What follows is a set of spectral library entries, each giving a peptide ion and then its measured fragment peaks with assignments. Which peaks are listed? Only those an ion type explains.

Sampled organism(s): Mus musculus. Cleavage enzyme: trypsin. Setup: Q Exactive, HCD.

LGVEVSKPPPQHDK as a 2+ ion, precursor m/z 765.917
- 129.102, 487 [y1-18]
- 130.087, 118 [y1-17]
- 147.113, 170 [y1]
- 171.113, 103 [b2]
- 262.140, 60 [y2]
- 270.181, 181 [b3]
- 286.140, 175 [internal GVE]
- 371.228, 102 [a4]
- 381.217, 60 [b4-18]
- 385.208, 100 [internal GVEV]
- 399.228, 324 [b4]
- 420.225, 73 [internal PPPQ]
- 470.299, 98 [a5]
- 498.291, 89 [b5]
- 624.310, 203 [y5]
- 672.308, 150 [internal PPPQHD]
- 713.421, 52 [b7]
- 721.362, 321 [y6]
- 800.406, 83 [y7-18]
- 818.415, 999 [y7]
- 946.515, 93 [y8]
- 1033.542, 178 [y9]
Assignment confidence: confident, 99%

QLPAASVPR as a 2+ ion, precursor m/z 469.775
- 158.092, 72 [y1-17]
- 175.119, 248 [y1]
- 214.155, 564 [a2]
- 224.139, 146 [b2-18]
- 225.123, 37 [b2-17]
- 240.134, 103 [internal PAA]
- 242.150, 83 [b2]
- 255.145, 176 [y2-17]
- 258.144, 60 [internal ASV]
- 272.171, 166 [y2]
- 322.177, 63 [b3-17]
- 327.166, 70 [internal PAAS]
- 349.203, 68 [y7^2+]
- 371.238, 44 [y3]
- 426.236, 45 [internal PAASV]
- 458.272, 130 [y4]
- 529.310, 309 [y5]
- 600.347, 327 [y6]
- 697.399, 999 [y7]
Assignment confidence: confident, 99%

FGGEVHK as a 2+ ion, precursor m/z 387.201
- 120.081, 999 [imm F]
- 129.102, 54 [y1-18]
- 130.086, 41 [y1-17]
- 147.113, 41 [y1]
- 177.102, 60 [a2]
- 205.097, 46 [b2]
- 237.135, 31 [internal VH]
- 244.092, 27 [internal GGE]
- 266.161, 83 [y2-18]
- 284.171, 132 [y2]
- 383.239, 33 [y3]
- 423.199, 16 [internal GEVH]
- 569.304, 44 [y5]
- 608.313, 20 [y6-18]
- 626.325, 151 [y6]
Assignment confidence: confident, 99%